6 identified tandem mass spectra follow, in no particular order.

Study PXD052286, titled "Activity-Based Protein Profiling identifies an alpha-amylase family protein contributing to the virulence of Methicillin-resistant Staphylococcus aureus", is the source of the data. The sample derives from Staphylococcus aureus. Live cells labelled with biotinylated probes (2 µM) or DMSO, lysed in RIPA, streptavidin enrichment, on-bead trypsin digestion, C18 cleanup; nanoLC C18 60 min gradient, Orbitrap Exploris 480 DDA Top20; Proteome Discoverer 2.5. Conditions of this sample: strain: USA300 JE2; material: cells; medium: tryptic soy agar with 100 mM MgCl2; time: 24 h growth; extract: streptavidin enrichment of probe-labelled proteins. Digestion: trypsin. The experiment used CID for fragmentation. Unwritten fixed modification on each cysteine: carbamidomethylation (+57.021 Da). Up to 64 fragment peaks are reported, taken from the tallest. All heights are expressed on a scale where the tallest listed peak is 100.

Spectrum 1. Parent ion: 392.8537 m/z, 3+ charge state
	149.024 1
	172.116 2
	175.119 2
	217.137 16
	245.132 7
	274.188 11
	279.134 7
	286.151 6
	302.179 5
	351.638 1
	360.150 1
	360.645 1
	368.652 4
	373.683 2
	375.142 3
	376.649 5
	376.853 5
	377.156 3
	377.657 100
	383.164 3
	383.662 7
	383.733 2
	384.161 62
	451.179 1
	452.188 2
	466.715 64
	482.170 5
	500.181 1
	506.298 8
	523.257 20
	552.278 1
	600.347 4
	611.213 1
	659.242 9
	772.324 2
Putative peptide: MIGEGHYDVR
Probability correct: 0.99
Could also be: none
Matched intensity: 33% | Backbone bonds with an ion: 6 of 9 | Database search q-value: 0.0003 | Cleavage: one end was not made by the enzyme
Assignments:
y1 175.119
a2 217.137
b2 245.132
y2 274.188
y6(2+) 373.683
b8(2+) 452.188
y8(2+) 466.715
y9(2+) 523.257
y4 552.278

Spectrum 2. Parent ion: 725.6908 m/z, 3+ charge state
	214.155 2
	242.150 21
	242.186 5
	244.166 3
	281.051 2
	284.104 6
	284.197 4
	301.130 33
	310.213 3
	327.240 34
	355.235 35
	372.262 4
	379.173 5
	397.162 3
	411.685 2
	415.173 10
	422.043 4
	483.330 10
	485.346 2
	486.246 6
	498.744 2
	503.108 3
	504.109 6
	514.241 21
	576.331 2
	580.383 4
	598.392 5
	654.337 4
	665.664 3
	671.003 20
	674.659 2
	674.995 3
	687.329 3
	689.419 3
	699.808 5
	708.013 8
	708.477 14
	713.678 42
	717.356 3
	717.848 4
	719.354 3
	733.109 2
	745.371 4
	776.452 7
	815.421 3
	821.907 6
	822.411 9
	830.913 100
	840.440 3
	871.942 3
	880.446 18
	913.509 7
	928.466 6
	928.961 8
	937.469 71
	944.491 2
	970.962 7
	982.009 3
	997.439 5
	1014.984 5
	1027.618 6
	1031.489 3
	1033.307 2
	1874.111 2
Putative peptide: YHNVPGAEEYTHSIQTLSK with an M+1 precursor
Probability correct: 0.99
Could also be: none
Matched intensity: 59% | Backbone bonds with an ion: 10 of 18 | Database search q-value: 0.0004
Assignments:
internal IQ-28 214.155
internal IQ 242.150
b2 301.130
b3-18 397.162
b3 415.173
a4 486.246
b4 514.241
y5 576.331
y18(3+) 671.003
y6 689.419
b12(2+) 699.808
precursor-18(3+) 719.354
y7 776.452
y15-18(2+) 821.907
y15-18(2+)+i 822.411
y15(2+) 830.913
y16-17(2+) 871.942
y16(2+) 880.446
y8 913.509
y17-18(2+) 928.466
y17-17(2+) 928.961
y17(2+) 937.469
b17(2+) 970.962
b9 997.439

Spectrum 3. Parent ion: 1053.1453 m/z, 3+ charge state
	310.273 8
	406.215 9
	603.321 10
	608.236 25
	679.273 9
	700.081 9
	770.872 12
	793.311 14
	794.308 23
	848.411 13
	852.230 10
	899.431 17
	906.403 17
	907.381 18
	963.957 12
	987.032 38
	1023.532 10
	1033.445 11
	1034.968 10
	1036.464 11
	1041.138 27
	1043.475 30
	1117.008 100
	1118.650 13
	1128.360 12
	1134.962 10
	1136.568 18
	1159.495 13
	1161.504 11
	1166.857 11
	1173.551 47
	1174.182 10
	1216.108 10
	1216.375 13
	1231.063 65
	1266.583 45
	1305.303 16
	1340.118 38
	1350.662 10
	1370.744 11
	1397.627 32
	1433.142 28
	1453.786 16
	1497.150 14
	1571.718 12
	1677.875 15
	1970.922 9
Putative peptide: QYADFADIFCETGVFTIEQSQHYMQK with an M+1 precursor
Probability correct: 0.90
Could also be: none
Matched intensity: 59% | Backbone bonds with an ion: 10 of 25 | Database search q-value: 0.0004
Assignments:
y3 406.215
b5-17 608.236
b6-17 679.273
b7-18 793.311
b7-17 794.308
y14(2+) 848.411
b8-18 906.403
b8-17 907.381
y17-17(2+) 1034.968
y17(2+) 1043.475
y18(2+) 1117.008
y9-17 1161.504
y19(2+) 1173.551
y20(2+) 1231.063
y21(2+) 1266.583
y22(2+) 1340.118
y23(2+) 1397.627
y24(2+) 1433.142
b25-17(2+) 1497.150

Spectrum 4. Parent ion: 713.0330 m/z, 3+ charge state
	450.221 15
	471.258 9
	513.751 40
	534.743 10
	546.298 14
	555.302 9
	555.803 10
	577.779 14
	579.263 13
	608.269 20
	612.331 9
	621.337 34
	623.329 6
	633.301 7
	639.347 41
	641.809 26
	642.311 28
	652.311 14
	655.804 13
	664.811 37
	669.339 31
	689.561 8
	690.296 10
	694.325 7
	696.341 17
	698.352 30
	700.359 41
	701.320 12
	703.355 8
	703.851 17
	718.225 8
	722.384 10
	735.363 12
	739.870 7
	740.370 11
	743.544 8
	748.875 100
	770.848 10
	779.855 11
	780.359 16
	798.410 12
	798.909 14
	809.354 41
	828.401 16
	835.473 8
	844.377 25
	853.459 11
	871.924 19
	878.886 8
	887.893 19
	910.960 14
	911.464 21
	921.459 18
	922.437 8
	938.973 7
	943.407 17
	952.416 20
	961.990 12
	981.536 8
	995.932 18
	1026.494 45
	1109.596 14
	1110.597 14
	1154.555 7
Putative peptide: VNTPQVTIQQPTTM[Oxidation]YGVNK with an M+2 precursor
Probability correct: 0.90
Could also be: none
Matched intensity: 45% | Backbone bonds with an ion: 7 of 18 | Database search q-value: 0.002
Assignments:
internal TIQQ 471.258
y9(2+) 513.751
y10(2+) 577.779
b6-18 621.337
y11-17(2+) 633.301
b6 639.347
y11(2+) 641.809
y11(2+)+i 642.311
y12(2+) 698.352
b7-18 722.384
y13-18(2+) 739.870
y13-18(2+)+i 740.370
y13(2+) 748.875
y14(2+) 798.410
y14(2+)+i 798.909
b8-18 835.473
y16(2+) 910.960
y16(2+)+i 911.464
b9 981.536
y9 1026.494
b10 1109.596
b10+i 1110.597
y10 1154.555

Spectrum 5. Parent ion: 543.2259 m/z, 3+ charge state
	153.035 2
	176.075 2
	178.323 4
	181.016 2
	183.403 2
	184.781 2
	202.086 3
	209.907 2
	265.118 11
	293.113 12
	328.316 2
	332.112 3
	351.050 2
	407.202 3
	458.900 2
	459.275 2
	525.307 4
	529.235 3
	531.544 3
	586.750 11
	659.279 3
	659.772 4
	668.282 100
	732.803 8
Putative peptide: YEYDEDSNATHQR
Probability correct: 0.90
Could also be: none
Matched intensity: 83% | Backbone bonds with an ion: 5 of 12 | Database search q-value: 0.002
Assignments:
a2 265.118
b2 293.113
internal EDS 332.112
y7(2+) 407.202
y9(2+) 529.235
y10(2+) 586.750
y11-18(2+) 659.279
y11-17(2+) 659.772
y11(2+) 668.282
y12(2+) 732.803

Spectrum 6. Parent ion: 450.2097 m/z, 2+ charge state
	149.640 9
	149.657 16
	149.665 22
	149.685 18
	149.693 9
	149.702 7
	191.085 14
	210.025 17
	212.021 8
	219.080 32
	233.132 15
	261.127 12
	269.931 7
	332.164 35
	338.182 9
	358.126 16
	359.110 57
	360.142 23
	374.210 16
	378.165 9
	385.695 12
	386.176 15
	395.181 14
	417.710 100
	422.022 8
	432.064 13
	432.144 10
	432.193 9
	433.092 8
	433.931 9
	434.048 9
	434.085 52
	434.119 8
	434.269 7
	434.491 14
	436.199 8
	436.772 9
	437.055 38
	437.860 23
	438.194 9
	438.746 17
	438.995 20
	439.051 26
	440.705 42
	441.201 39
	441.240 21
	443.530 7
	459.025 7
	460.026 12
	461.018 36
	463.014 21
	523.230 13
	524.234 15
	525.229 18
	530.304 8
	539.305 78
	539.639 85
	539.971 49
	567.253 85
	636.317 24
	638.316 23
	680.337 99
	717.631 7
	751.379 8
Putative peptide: M[Oxidation]ALDNYR with an M+1 precursor
Probability correct: 0.90
Could also be: none
Matched intensity: 28% | Backbone bonds with an ion: 4 of 6 | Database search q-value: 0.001
Assignments:
a2 191.085
b2 219.080
b3 332.164
y2 338.182
precursor-64(2+) 417.710
precursor-18(2+) 440.705
y4 567.253
y5 680.337
y6 751.379